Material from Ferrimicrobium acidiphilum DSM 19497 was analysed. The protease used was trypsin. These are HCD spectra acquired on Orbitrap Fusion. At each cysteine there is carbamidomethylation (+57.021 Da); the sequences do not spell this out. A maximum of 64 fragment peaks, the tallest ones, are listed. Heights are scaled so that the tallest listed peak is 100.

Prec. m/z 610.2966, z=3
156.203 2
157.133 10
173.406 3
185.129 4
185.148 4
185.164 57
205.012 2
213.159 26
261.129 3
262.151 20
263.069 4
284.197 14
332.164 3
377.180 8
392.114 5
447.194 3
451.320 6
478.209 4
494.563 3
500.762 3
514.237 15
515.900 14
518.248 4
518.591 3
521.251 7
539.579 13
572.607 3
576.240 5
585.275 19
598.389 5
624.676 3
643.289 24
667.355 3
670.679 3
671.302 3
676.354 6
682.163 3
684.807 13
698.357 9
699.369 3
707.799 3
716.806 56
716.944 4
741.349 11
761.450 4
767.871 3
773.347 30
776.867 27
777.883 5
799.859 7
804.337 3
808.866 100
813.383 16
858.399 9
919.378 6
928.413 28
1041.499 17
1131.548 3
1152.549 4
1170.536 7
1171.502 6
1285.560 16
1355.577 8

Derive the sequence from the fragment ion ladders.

The precursor's neutral mass is 1827.868 Da, given m/z 610.2966 and charge 3+.

y series, C-terminal residue first, counted from water plus a proton (19.018):
y2 262.151: +243.133 = a gap that may be D + K, or R + S (this step gives no order)
y3 377.180: +115.029 = D
y4 514.237: +137.057 = H
y5 585.275: +71.038 = A
y6 698.357: +113.082 = L/I
y7 813.383: +115.026 = D
y8 928.413: +115.030 = D
y9 1041.499: +113.086 = L/I
y10 1170.536: +129.037 = E
y11 1285.560: +115.024 = D
From the final y ion to the full peptide (MH+): 543.32 = an unresolved gap

From a start of one proton (1.007), the b ions read from the N-terminal end:
b2 213.159: +212.152 = a gap that may be L/I + V (this step gives no order)
b3 284.197: +71.038 = A

The complement of y 1285.560 lies 260.13 from b 284.197: a gap that may be L/I + M(+15.99), or P + Y (this step gives no order)

From these steps alone: [212.152 Da]A[260.13 Da]DELDDLAHD[243.133 Da]. L stands for leucine or isoleucine, which have the same mass.

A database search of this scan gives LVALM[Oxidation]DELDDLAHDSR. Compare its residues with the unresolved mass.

- LV: calculated 212.152, observed 212.152
- LM[Oxidation]: calculated 260.119, observed 260.13
- SR: calculated 243.133, observed 243.133
The whole peptide comes to 1827.867 Da, against 1827.868 measured.

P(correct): 0.99
Explained peaks: internal-AL-CO = 157.133, internal-AL = 185.129, a2 = 185.164, b2 = 213.159, internal-LM[Oxidation] = 261.129, y2 = 262.151, internal-M[Oxidation]D = 263.069, b3 = 284.197, internal-ALM[Oxidation] = 332.164, y3 = 377.180, internal-M[Oxidation]DE = 392.114, internal-ALM[Oxidation]D = 447.194, y4 = 514.237, y13+++ = 515.900, y9++ = 521.251, y14+++ = 539.579, y5 = 585.275, y11++ = 643.289, y12-CH4SO++ = 684.807, y6 = 698.357, y12-H2O++ = 707.799, y12++ = 716.806, y13-CH4SO++ = 741.349, y13++ = 773.347, y14-CH4SO++ = 776.867, y14-H2O++ = 799.859, y14++ = 808.866, y7 = 813.383, y15++ = 858.399, y8 = 928.413, y9 = 1041.499, y10 = 1170.536, y11 = 1285.560